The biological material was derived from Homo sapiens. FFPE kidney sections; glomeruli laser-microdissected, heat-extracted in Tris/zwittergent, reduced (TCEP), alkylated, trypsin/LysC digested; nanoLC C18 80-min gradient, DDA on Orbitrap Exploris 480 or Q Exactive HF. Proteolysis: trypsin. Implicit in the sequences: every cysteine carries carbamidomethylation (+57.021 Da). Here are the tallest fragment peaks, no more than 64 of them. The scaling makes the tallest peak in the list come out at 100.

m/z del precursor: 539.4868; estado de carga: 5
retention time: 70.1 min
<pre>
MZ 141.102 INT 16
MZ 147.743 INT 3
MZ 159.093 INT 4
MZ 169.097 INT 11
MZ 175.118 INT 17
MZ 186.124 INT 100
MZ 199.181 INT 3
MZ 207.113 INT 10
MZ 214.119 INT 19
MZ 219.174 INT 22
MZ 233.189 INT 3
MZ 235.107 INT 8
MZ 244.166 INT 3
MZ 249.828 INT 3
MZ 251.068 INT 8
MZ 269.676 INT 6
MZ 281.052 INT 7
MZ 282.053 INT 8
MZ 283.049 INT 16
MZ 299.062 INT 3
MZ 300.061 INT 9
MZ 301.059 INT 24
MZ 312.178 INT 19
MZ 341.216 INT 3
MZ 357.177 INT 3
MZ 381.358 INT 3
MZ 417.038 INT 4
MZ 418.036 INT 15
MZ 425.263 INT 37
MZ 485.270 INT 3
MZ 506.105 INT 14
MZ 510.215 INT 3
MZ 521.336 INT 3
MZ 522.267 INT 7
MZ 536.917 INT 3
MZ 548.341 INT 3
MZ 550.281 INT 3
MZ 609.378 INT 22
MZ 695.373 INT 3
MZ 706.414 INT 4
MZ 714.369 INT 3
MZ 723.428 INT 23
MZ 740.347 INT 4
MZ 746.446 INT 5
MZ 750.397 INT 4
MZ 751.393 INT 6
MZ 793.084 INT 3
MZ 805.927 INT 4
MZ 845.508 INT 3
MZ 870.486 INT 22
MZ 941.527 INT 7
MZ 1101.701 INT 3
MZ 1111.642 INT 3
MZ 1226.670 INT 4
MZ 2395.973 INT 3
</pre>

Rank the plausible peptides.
{"NVNVQNFHISWKDGLAFNALIHR": "high, 99%"}

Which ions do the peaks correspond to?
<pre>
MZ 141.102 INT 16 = ?
MZ 147.743 INT 3 = ?
MZ 159.093 INT 4 = imm. W
MZ 169.097 INT 11 = ?
MZ 175.118 INT 17 = y1
MZ 186.124 INT 100 = a2
MZ 199.181 INT 3 = ?
MZ 207.113 INT 10 = ?
MZ 214.119 INT 19 = b2
MZ 219.174 INT 22 = ?
MZ 233.189 INT 3 = ?
MZ 235.107 INT 8 = ?
MZ 244.166 INT 3 = ?
MZ 249.828 INT 3 = ?
MZ 251.068 INT 8 = ?
MZ 269.676 INT 6 = y4(2+)
MZ 281.052 INT 7 = ?
MZ 282.053 INT 8 = ?
MZ 283.049 INT 16 = ?
MZ 299.062 INT 3 = ?
MZ 300.061 INT 9 = ?
MZ 301.059 INT 24 = ?
MZ 312.178 INT 19 = y2
MZ 341.216 INT 3 = ?
MZ 357.177 INT 3 = int(DGLA)
MZ 381.358 INT 3 = ?
MZ 417.038 INT 4 = ?
MZ 418.036 INT 15 = ?
MZ 425.263 INT 37 = y3
MZ 485.270 INT 3 = ?
MZ 506.105 INT 14 = ?
MZ 510.215 INT 3 = ?
MZ 521.336 INT 3 = ?
MZ 522.267 INT 7 = ?
MZ 536.917 INT 3 = ?
MZ 548.341 INT 3 = ?
MZ 550.281 INT 3 = ?
MZ 609.378 INT 22 = y5
MZ 695.373 INT 3 = ?
MZ 706.414 INT 4 = ?
MZ 714.369 INT 3 = ?
MZ 723.428 INT 23 = y6
MZ 740.347 INT 4 = ?
MZ 746.446 INT 5 = ?
MZ 750.397 INT 4 = ?
MZ 751.393 INT 6 = ?
MZ 793.084 INT 3 = ?
MZ 805.927 INT 4 = y14-17(2+)
MZ 845.508 INT 3 = ?
MZ 870.486 INT 22 = y7
MZ 941.527 INT 7 = y8
MZ 1101.701 INT 3 = ?
MZ 1111.642 INT 3 = y10
MZ 1226.670 INT 4 = y11
MZ 2395.973 INT 3 = ?
</pre>

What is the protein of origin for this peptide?
Alpha-actinin-4 (ACTN4, O43707), residues 182 to 204.